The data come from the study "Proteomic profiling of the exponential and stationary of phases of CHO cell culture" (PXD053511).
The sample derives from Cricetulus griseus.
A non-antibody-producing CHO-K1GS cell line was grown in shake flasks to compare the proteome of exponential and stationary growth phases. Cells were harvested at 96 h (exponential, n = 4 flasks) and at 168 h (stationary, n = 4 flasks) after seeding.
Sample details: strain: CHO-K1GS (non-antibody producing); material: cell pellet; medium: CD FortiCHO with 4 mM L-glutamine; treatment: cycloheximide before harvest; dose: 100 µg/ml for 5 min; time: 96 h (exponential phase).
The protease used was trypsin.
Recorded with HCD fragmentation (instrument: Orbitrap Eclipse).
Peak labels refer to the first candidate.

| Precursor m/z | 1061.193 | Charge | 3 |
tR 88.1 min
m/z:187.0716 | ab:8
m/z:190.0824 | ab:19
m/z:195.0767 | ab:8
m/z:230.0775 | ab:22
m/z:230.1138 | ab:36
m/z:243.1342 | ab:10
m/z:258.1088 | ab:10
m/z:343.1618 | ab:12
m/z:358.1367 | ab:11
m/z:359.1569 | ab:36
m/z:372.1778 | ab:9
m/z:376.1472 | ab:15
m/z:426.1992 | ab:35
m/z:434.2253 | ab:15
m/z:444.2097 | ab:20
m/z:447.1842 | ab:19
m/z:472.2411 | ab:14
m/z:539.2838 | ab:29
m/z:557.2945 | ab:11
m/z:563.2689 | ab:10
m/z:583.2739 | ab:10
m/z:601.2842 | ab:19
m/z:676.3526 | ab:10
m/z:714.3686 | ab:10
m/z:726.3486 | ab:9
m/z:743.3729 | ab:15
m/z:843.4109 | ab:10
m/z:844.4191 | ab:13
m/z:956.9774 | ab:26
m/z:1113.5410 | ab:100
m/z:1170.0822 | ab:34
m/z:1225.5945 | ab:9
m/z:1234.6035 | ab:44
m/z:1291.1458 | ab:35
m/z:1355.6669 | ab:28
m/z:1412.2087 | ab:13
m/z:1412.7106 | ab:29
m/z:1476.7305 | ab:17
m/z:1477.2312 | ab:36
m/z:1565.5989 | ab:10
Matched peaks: 230.1138 b2; 243.1342 int. EL; 258.1088 int. QE; 359.1569 b3; 372.1778 int. ELE; 434.2253 y4; 472.2411 b4; 563.2689 y5; 583.2739 b5-H2O; 601.2842 b5; 676.3526 y6; 714.3686 b6; 843.4109 b7; 956.9774 y16(2+); 1113.5410 y19(2+); 1170.0822 y20(2+); 1225.5945 y21-H2O(2+); 1234.6035 y21(2+); 1291.1458 y22(2+); 1355.6669 y23(2+); 1412.2087 y24(2+); 1412.7106 y24(2+) isotope; 1476.7305 y25(2+); 1477.2312 y25(2+) isotope
Proposed peptides:
  TQELEIELPSEPRPNEEC[Carbamidomethyl]LQILESAEK	strong
Modifications: carbamidomethylation on C18 | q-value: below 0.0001 | Residues whose order the peaks leave open: T1-Q2, P9-E11, P12-I21, S24-K27
Likely interfering peptide: DNLTLWTSDQQDEEAGEGN/2 at m/z 1061.45, with 190.0824 y2; 230.0775 b2; 343.1618 b3; 376.1472 y4; 444.2097 b4; 447.1842 y5; 557.2945 b5; 743.3729 b6; 844.4191 b7; 1565.5989 y14